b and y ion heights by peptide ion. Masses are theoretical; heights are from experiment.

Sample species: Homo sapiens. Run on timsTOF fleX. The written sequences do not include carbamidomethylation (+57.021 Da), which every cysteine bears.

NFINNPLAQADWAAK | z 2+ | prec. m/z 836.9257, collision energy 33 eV
218.150;173 = y2
262.119;272 = b2
289.187;304 = y3
375.203;800 = b3
475.266;332 = y4
489.246;409 = b4
590.293;453 = y5
603.289;968 = b5
661.330;582 = y6
700.341;168 = b6
789.389;927 = y7
813.425;347 = b7
860.426;923 = y8
884.462;345 = b8
973.510;123 = y9
1012.521;140 = b9
1070.563;1000 = y10
1083.558;235 = b10
1184.606;274 = y11
1198.585;127 = b11
1298.649;481 = y12
1384.664;56 = b12
1411.733;116 = y13
1455.702;47 = b13
1526.739;110 = b14

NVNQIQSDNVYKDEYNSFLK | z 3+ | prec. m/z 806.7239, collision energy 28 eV
328.162;268 = b3
456.220;1000 = b4
494.297;457 = y4
569.304;370 = b5
572.288;464 = y9^2+
697.363;493 = b6
760.375;471 = y12^2+
771.404;442 = y6
784.395;333 = b7
817.888;398 = y13^2+
861.404;870 = y14^2+
925.434;862 = y15^2+
981.976;413 = y16^2+
1015.473;543 = y8
1046.005;449 = y17^2+
1103.027;761 = y18^2+
1136.529;72 = b19^2+
1275.596;65 = b11

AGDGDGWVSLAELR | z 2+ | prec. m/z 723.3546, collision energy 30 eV
244.093;85 = b3
288.203;90 = y2
301.114;15 = b4
416.141;276 = b5
417.246;207 = y3
473.163;81 = b6
488.283;439 = y4
601.367;249 = y5
659.242;594 = b7
688.399;1000 = y6
758.310;445 = b8
787.467;930 = y7
845.342;92 = b9
958.427;88 = b10
973.547;170 = y8
1029.464;98 = b11
1030.568;271 = y9
1145.595;69 = y10
1158.506;82 = b12
1202.616;31 = y11
1271.590;48 = b13
1317.643;9 = y12
1374.665;49 = y13

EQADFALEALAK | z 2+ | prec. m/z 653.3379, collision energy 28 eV
218.150;69 = y2
258.108;139 = b2
329.146;77 = b3
331.234;65 = y3
402.271;180 = y4
444.173;146 = b4
531.314;385 = y5
591.241;66 = b5
644.398;497 = y6
662.278;72 = b6
715.435;1000 = y7
775.362;31 = b7
862.503;347 = y8
904.405;32 = b8
975.442;30 = b9
977.530;425 = y9
1048.567;283 = y10
1088.526;59 = b10
1159.563;36 = b11
1176.626;49 = y11

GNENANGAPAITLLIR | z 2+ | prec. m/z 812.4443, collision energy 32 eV
288.203;1000 = y2
401.287;476 = y3
415.157;571 = b4
486.194;762 = b5
514.371;571 = y4
600.237;486 = b6
615.419;457 = y5
657.259;495 = b7
728.296;743 = b8
728.503;457 = y6
825.349;371 = b9
896.593;495 = y8
967.630;543 = y9
1009.470;552 = b11
1024.651;914 = y10
1138.694;695 = y11
1209.731;86 = y12

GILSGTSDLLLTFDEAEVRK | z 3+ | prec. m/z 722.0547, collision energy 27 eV
284.197;205 = b3
301.685;40 = y5^2+
371.229;127 = b4
402.282;78 = y3
423.719;98 = y7^2+
428.250;31 = b5
497.254;33 = y8^2+
529.298;54 = b6
531.325;41 = y4
602.362;42 = y5
604.320;56 = y10^2+
616.330;42 = b7
660.862;67 = y11^2+
717.404;63 = y12^2+
731.357;37 = b8
731.405;92 = y6
774.917;73 = y13^2+
818.433;128 = y14^2+
844.441;32 = b9
846.432;95 = y7
868.957;92 = y15^2+
897.468;488 = y16^2+
940.984;1000 = y17^2+
957.525;28 = b10
993.500;97 = y8
997.526;477 = y18^2+
1009.526;36 = b19^2+
1070.609;7 = b11
1094.548;36 = y9
1207.632;41 = y10
1320.716;26 = y11

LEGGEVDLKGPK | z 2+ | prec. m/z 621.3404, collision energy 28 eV
243.134;1000 = b2
429.282;500 = y4
542.366;786 = y5
585.288;561 = b6
657.393;704 = y6
756.461;214 = y7
885.504;979 = y8
941.494;357 = b9
999.547;439 = y10
1128.589;663 = y11